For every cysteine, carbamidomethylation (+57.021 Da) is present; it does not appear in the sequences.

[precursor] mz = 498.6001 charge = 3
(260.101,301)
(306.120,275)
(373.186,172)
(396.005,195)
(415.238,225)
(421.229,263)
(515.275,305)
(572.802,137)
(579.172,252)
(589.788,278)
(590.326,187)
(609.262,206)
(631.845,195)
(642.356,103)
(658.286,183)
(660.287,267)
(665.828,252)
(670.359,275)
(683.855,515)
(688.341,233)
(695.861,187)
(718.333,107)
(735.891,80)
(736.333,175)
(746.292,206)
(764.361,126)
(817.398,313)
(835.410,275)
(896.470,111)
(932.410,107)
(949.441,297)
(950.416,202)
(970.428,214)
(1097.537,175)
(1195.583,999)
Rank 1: KVAVFNVHEHEGK (confidence 90%)
Chemical formula: C67H104N20O19
Error: -0.1 ppm
Share of listed intensity explained: 36%
Bond coverage: 4 of 12
Residues the ladder does not order: K1-A3, V4-F5, H8-K13
Identified fragments:
572.802 → b10-NH3++
589.788 → y10-NH3++
642.356 → b6-NH3
665.828 → b12-NH3++
718.333 → y6-H2O
736.333 → y6
817.398 → y7-H2O
835.410 → y7
932.410 → y8-NH3
949.441 → y8
1195.583 → y10

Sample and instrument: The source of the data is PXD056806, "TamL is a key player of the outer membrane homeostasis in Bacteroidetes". Organism(s): Flavobacterium johnsoniae. Sample conditions: medium: CYE medium. The proteins were cleaved with trypsin. Spectrometer: timsTOF Pro.